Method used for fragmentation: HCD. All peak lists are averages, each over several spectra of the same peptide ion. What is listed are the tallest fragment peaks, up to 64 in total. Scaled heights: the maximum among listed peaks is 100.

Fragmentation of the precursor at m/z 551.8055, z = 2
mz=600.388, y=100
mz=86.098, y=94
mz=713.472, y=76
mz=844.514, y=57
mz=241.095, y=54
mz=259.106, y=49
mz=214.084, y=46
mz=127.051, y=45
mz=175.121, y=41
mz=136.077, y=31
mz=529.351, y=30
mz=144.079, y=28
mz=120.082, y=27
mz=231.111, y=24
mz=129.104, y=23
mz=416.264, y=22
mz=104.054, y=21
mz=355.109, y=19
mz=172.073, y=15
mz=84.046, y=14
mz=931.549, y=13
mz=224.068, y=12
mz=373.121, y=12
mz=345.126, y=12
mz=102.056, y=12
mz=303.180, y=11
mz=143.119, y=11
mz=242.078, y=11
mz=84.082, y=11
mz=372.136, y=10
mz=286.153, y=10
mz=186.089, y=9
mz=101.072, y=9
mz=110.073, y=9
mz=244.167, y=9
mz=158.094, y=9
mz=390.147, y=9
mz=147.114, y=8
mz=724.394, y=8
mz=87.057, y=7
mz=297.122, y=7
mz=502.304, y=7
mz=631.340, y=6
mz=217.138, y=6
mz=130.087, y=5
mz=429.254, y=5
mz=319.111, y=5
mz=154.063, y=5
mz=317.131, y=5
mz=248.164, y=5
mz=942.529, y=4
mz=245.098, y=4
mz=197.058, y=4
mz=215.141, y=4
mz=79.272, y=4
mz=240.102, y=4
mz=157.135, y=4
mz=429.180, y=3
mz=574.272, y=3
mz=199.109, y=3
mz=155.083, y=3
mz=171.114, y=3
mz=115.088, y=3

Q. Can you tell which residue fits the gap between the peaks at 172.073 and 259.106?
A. Taking the difference yields 87.033, in agreement with serine (S), residue mass 87.032.

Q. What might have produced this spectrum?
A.
  [+57.0215]-NSMIALIQR (confidence 0.99)

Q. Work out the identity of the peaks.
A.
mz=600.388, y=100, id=y5
mz=86.098, y=94, id=immonium L/I
mz=713.472, y=76, id=y6
mz=844.514, y=57, id=y7
mz=241.095, y=54, id=b2-H2O
mz=259.106, y=49, id=b2
mz=214.084, y=46, id=?
mz=127.051, y=45, id=?
mz=175.121, y=41, id=y1
mz=136.077, y=31, id=?
mz=529.351, y=30, id=y4
mz=144.079, y=28, id=a1
mz=120.082, y=27, id=?
mz=231.111, y=24, id=a2
mz=129.104, y=23, id=?
mz=416.264, y=22, id=y3
mz=104.054, y=21, id=immonium M
mz=355.109, y=19, id=?
mz=172.073, y=15, id=b1
mz=84.046, y=14, id=immonium Q-NH3
mz=931.549, y=13, id=y8
mz=224.068, y=12, id=?
mz=373.121, y=12, id=b3-NH3
mz=345.126, y=12, id=?
mz=102.056, y=12, id=?
mz=303.180, y=11, id=y2
mz=143.119, y=11, id=?
mz=242.078, y=11, id=b2-NH3
mz=84.082, y=11, id=?
mz=372.136, y=10, id=b3-H2O
mz=286.153, y=10, id=y2-NH3
mz=186.089, y=9, id=?
mz=101.072, y=9, id=immonium Q
mz=110.073, y=9, id=?
mz=244.167, y=9, id=?
mz=158.094, y=9, id=y1-NH3
mz=390.147, y=9, id=b3
mz=147.114, y=8, id=?
mz=724.394, y=8, id=?
mz=87.057, y=7, id=immonium N
mz=297.122, y=7, id=?
mz=502.304, y=7, id=?
mz=631.340, y=6, id=?
mz=217.138, y=6, id=?
mz=130.087, y=5, id=?
mz=429.254, y=5, id=int. MIAL
mz=319.111, y=5, id=?
mz=154.063, y=5, id=?
mz=317.131, y=5, id=?
mz=248.164, y=5, id=?
mz=942.529, y=4, id=?
mz=245.098, y=4, id=?
mz=197.058, y=4, id=?
mz=215.141, y=4, id=?
mz=79.272, y=4, id=?
mz=240.102, y=4, id=?
mz=157.135, y=4, id=?
mz=429.180, y=3, id=?
mz=574.272, y=3, id=b5
mz=199.109, y=3, id=?
mz=155.083, y=3, id=?
mz=171.114, y=3, id=?
mz=115.088, y=3, id=?

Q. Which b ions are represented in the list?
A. b1, b2, b3 and b5.

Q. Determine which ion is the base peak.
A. The ion y5 gives the peak at m/z 600.388; it corresponds to the last 5 residues (ALIQR), charge 1+.

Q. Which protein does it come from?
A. L-threonine dehydratase catabolic TdcB (tdcB, P0AGF6), residues 268 to 276.